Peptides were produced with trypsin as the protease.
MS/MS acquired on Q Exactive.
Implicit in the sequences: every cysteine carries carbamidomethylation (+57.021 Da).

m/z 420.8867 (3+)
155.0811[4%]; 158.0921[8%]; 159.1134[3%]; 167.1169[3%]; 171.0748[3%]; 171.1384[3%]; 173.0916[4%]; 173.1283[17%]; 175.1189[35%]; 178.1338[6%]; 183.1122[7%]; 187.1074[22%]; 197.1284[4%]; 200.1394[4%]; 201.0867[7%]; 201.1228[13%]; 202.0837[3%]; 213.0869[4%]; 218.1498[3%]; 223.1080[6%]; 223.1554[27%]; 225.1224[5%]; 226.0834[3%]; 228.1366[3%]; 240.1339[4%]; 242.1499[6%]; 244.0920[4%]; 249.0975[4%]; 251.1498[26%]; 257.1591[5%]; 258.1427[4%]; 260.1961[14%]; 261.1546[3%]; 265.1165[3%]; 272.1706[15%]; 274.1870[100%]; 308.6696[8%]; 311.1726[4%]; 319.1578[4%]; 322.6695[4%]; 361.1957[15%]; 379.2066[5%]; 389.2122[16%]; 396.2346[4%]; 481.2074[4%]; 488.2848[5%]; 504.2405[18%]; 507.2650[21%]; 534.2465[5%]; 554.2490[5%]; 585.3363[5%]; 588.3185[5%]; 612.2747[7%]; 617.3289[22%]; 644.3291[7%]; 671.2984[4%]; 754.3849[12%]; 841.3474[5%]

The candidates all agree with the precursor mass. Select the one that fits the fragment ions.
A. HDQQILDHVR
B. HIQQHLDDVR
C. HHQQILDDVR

HIQQHLDDVR, labeled B. Count the b and y ions that match: 2 for A, 11 for B and 8 for C.

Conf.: 99%
Fragment annotation:
* 158.0921 = y_1-17
* 175.1189 = y_1
* 223.1554 = a_2
* 242.1499 = internal IQ
* 251.1498 = b_2
* 257.1591 = y_2-17
* 274.1870 = y_2
* 322.6695 = b_5^2
* 361.1957 = b_3-18
* 379.2066 = b_3
* 389.2122 = y_3
* 481.2074 = internal HLDD
* 504.2405 = y_4
* 507.2650 = b_4
* 617.3289 = y_5
* 644.3291 = b_5
* 754.3849 = y_6